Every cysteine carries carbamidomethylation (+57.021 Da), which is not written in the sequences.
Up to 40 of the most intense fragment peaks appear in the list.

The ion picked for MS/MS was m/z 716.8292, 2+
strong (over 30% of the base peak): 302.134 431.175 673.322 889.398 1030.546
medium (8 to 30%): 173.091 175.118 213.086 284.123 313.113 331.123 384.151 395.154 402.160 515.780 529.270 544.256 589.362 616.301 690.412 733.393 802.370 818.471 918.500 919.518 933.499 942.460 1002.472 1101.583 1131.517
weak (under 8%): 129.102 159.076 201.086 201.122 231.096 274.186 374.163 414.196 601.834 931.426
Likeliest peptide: (+42.01)-STAEISEGSPQER
Reliability: 0.99
Not ruled out: none found
Modified residues: acetylation on the N-terminus
Formula: C57H93N17O26
Theoretical neutral mass: 1431.6478 Da
Error: -2.7 ppm
Matched intensity: 50%
Bonds covered: 9 of 12
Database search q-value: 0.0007
Observed mass: 1431.644 Da
Residues whose order the peaks leave open: S1-T2, P10-E12
Peak labels: 173.091 [TA internal], 175.118 [y1], 201.086 [AE internal], 201.122 [IS internal], 213.086 [b2-H2O], 231.096 [b2], 284.123 [b3-H2O], 302.134 [b3], 431.175 [b4], 529.270 [y4], 544.256 [b5], 616.301 [y5], 673.322 [y6], 802.370 [y7], 889.398 [y8], 1002.472 [y9], 1131.517 [y10]

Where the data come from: Protein cleavage by trypsin. MS instrument: Q Exactive | fragmentation: HCD.